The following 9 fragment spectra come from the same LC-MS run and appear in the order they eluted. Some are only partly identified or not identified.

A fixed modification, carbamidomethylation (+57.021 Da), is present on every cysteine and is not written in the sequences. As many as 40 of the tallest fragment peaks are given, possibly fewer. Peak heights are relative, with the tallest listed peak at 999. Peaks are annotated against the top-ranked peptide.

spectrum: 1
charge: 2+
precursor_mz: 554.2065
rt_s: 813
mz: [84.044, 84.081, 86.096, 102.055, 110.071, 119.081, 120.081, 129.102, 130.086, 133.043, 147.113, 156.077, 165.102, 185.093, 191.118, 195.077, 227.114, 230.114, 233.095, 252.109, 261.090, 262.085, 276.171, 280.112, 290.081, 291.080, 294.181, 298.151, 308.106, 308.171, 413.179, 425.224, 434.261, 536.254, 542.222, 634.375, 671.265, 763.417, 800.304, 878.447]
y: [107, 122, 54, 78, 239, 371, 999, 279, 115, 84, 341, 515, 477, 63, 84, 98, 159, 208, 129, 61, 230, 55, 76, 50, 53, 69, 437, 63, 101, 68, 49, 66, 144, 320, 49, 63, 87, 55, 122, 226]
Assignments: 156.077 -> y(1), 227.114 -> y(2), 298.151 -> y(3), 413.179 -> y(4), 542.222 -> y(5), 671.265 -> y(6), 800.304 -> y(7), 308.106 -> b(2), 280.112 -> a(2), 84.044 -> imm E-H2O, 102.055 -> imm E, 110.071 -> imm H, 120.081 -> imm F, 133.043 -> imm C(cam)
Candidates, best first:
1. FCEEEDAAH [0.99]
Theoretical neutral mass: 1106.3975 Da
Cleavages seen: 7 of 8
Order not fixed by the main ion series: F1-C2

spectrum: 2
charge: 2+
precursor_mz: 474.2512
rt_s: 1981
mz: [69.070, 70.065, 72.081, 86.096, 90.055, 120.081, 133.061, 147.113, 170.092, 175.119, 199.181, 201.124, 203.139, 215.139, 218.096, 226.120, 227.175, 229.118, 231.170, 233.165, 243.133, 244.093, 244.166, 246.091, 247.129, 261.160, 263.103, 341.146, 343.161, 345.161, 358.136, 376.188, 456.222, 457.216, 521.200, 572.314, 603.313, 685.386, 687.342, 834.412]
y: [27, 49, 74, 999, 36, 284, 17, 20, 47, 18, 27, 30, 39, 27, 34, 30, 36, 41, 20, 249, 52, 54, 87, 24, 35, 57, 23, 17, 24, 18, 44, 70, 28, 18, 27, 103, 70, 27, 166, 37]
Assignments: 175.119 -> y(1), 572.314 -> y(5), 687.342 -> y(6), 834.412 -> y(7), 261.160 -> b(2), 376.188 -> b(3), 456.222 -> y(4)-NH3, 233.165 -> a(2), 263.103 -> int. FD, 70.065 -> imm P, 72.081 -> imm V, 86.096 -> imm L/I, 120.081 -> imm F
Candidates, best first:
1. LFDVSPNR [0.90]
Theoretical neutral mass: 946.4872 Da
Cleavages seen: 4 of 7
Protein match: Mediator of RNA polymerase II transcription subunit 4 (MED4, Q9LZ00)
Order not fixed by the main ion series: V4-N7

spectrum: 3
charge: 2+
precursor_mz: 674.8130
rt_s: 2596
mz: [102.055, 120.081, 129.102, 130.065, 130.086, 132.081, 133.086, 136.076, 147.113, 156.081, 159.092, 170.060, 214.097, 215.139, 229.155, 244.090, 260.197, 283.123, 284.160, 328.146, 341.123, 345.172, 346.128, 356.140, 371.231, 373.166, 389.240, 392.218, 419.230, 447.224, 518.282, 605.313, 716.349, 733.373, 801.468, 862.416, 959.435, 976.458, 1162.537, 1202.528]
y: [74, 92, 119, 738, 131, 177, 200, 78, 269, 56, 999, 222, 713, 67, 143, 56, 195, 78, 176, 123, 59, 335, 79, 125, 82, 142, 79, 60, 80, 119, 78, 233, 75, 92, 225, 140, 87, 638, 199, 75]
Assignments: 147.113 -> y(1), 260.197 -> y(2), 389.240 -> y(3), 518.282 -> y(4), 605.313 -> y(5), 733.373 -> y(6), 862.416 -> y(7), 976.458 -> y(8), 1162.537 -> y(9), 373.166 -> b(2), 129.102 -> y(1)-H2O, 130.086 -> y(1)-NH3, 371.231 -> y(3)-H2O, 716.349 -> y(6)-NH3, 959.435 -> y(8)-NH3, 345.172 -> a(2), 244.090 -> int. NE, 102.055 -> imm E, 159.092 -> imm W
Candidates, best first:
1. WWNEQSEEIK [0.99]
Theoretical neutral mass: 1347.6095 Da
Cleavages seen: 9 of 9
Order not fixed by the main ion series: none

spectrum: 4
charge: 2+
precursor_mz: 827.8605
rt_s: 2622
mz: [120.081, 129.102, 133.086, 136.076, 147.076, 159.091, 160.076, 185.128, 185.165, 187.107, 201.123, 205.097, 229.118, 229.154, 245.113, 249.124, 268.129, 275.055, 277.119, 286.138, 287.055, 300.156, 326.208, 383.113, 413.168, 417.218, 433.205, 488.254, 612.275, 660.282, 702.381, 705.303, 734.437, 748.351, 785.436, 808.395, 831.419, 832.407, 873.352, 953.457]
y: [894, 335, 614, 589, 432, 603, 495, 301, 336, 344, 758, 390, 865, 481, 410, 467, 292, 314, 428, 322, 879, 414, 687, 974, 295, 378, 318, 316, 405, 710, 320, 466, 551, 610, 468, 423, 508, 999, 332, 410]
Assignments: 832.407 -> y(8), 129.102 -> y(1)-H2O, 120.081 -> imm F, 159.091 -> imm W
Candidates, best first:
1. WCEFAEPVDGESTK [0.60]

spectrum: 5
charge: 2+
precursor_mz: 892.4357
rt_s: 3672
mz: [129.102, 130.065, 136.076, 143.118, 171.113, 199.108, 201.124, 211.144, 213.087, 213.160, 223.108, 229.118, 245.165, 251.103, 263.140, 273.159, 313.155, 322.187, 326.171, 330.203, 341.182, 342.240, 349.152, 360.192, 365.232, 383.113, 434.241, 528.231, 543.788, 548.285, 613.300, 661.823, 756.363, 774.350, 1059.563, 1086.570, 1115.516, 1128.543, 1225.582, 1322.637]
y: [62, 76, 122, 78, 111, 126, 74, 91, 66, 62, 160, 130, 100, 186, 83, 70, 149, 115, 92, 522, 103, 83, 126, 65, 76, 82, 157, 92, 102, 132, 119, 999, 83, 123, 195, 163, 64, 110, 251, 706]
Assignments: 322.187 -> y(2), 548.285 -> y(4), 1128.543 -> y(10), 1225.582 -> y(11), 613.300 -> y(11) 2+, 1322.637 -> y(12), 661.823 -> y(12) 2+, 171.113 -> b(2), 143.118 -> a(2), 199.108 -> int. TP, 201.124 -> int. IS
Candidates, best first:
1. GISGFPPSSGTFTPEFR [0.90]
Theoretical neutral mass: 1782.8577 Da
Cleavages seen: 6 of 16
Order not fixed by the main ion series: G1-I2, S3-F5, S8-T13, P14-E15, F16-R17

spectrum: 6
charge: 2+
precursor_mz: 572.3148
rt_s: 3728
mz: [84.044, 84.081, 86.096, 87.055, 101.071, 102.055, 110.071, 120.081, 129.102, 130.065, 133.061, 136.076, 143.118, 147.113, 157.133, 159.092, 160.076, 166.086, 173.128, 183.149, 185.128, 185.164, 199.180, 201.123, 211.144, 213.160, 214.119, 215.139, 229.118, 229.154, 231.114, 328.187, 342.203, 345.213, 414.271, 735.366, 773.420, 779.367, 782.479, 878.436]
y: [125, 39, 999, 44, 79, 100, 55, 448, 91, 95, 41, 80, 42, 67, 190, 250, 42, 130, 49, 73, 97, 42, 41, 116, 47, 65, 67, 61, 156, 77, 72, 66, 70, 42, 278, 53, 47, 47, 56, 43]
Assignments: 147.113 -> y(1), 414.271 -> y(4), 773.420 -> y(7), 185.128 -> b(2), 129.102 -> y(1)-H2O, 157.133 -> a(2), 201.123 -> int. LD-CO, 229.118 -> int. LD, 84.081 -> imm K-NH3, 86.096 -> imm L/I, 159.092 -> imm W
Candidates, best first:
1. AIWMLDPGIK [0.90]
Theoretical neutral mass: 1142.6158 Da
Cleavages seen: 4 of 9
Order not fixed by the main ion series: A1-I2, M4-D6, P7-I9

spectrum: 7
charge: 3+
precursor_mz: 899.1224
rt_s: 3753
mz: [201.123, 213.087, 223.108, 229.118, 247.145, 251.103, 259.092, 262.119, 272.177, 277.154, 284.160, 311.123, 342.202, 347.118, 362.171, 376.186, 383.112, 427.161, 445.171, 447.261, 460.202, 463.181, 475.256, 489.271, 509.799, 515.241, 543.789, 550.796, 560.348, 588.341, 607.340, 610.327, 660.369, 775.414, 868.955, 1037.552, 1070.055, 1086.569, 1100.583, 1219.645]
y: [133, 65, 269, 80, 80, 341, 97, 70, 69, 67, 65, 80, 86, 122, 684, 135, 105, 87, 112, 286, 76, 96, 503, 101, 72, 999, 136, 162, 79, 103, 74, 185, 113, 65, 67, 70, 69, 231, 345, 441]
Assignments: 660.369 -> y(6), 1219.645 -> y(11), 610.327 -> y(11) 2+, 868.955 -> y(16) 2+, 259.092 -> b(2), 445.171 -> b(3), 427.161 -> b(3)-H2O
Candidates, best first:
1. EEWISNTVTAVM(ox)VPPHIDGSEIVR [0.60]

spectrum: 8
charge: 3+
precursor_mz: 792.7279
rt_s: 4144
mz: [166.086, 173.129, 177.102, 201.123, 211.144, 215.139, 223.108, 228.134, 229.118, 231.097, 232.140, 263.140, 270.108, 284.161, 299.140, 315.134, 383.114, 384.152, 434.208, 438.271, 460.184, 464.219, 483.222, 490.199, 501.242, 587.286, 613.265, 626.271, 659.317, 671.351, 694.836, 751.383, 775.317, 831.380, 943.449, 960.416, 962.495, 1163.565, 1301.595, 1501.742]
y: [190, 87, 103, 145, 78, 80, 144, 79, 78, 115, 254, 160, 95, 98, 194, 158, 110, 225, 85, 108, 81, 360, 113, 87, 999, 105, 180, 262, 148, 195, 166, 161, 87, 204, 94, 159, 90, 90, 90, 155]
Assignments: 232.140 -> y(2), 501.242 -> y(5), 671.351 -> y(7), 831.380 -> y(8), 960.416 -> y(9), 1301.595 -> y(13), 962.495 -> b(10), 228.134 -> int. GGL, 270.108 -> int. PGD, 460.184 -> int. GLEC
Candidates, best first:
1. TGGFGLTTNIINGGLECGIPGDGR [0.90]
Theoretical neutral mass: 2375.1540 Da
Cleavages seen: 7 of 23
Order not fixed by the main ion series: T1-I10, N12-L15, G18-I19, P20-D22, G23-R24

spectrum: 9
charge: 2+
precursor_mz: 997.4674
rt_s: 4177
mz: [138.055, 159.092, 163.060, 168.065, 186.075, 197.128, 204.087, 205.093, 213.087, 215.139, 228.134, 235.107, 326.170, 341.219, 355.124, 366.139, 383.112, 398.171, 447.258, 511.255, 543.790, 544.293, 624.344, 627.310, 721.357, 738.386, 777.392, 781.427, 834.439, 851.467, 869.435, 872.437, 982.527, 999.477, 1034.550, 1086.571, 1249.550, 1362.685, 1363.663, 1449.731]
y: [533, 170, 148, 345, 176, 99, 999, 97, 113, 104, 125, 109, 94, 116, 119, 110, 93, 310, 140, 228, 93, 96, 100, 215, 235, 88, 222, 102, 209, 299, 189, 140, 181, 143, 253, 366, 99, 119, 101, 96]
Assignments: 872.437 -> y(8), 1249.550 -> y(11), 355.124 -> b(3)-NH3
Candidates, best first:
1. QDQFLLDDFPEAGEIEK [0.60]

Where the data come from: The study sought Arabidopsis apoplastic proteases that cleave bacterial flagellin at the C-terminus of the flg22 epitope. Proteins secreted into submerged culture medium were separated by native two-dimensional electrophoresis, active gel pieces were found with a fluorescence-quenching substrate and identified by in-gel digestion proteomics. Flagellin digests made with medium from wild-type and subtilase mutant plants were compared, and the leaf apoplast proteome was compared with the submerged culture medium proteome. Apoplastic fluid or o-chlorophenol-extracted culture medium proteins (or gel pieces) reduced with TCEP, alkylated, Lys-C/trypsin digested, C18 desalted; flagellin digests extracted without trypsin. Nano-LC C18, Q Exactive DDA, HCD top10. Sample details: organism: Arabidopsis thaliana; strain: Columbia; material: leaf apoplastic fluid; genotype: wild type; extract: Lys-C/trypsin digest. Digestion was done with trypsin. Note that the data were acquired on Q Exactive with HCD fragmentation.